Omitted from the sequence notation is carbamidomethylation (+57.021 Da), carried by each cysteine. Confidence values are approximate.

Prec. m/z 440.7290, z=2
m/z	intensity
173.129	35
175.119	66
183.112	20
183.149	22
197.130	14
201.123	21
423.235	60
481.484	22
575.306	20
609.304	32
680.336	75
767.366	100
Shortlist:
1. LSAADFTR (0.99)
Chemical formula: C38H61N11O13; Calculated mass: 879.4450 Da; Precursor error: -1.8 ppm; Intensity explained: 84%; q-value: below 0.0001; Protein's organism: Pseudomonas aeruginosa
Fragment matches:
173.129 → a2+
175.119 → y1+
183.112 → b2-H2O+
201.123 → b2+
423.235 → y3+
609.304 → y5+
680.336 → y6+
767.366 → y7+

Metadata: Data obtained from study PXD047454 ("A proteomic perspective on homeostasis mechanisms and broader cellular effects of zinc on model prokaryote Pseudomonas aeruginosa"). Organism(s): Pseudomonas aeruginosa PAO1. The sample: material: cells; medium: M9 minimal medium; time: 16 h (mid-log phase). Proteins were proteolysed with trypsin. Acquired on Q Exactive.